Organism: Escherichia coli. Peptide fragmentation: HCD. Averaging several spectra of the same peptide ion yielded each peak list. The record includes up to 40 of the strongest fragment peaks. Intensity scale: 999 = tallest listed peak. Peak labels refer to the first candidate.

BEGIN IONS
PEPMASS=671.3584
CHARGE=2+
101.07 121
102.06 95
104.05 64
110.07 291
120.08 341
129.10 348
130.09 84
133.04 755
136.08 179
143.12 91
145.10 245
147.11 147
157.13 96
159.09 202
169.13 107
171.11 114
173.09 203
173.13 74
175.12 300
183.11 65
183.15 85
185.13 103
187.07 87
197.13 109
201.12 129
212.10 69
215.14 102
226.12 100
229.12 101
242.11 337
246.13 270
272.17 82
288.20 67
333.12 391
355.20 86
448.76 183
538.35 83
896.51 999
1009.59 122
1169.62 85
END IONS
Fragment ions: imm(H) (110.07) | imm(F) (120.08) | imm(C(cam)) (133.04) | a2 (145.10) | b2 (173.09) | y1 (175.12) | int. PN (212.10) | y2 (288.20) | b3 (333.12) | y7²⁺ (448.76) | y4 (538.35) | y7 (896.51) | y8 (1009.59) | y9 (1169.62)
What it could be:
* TAC[Carbamidomethyl]LPNFHLLR: firm
Theoretical neutral mass: 1340.7023 Da | Cleavages seen: 6 of 10 | Organism: Escherichia coli | Stretches of unproven order: T1-A2, P5-F7, H8-L9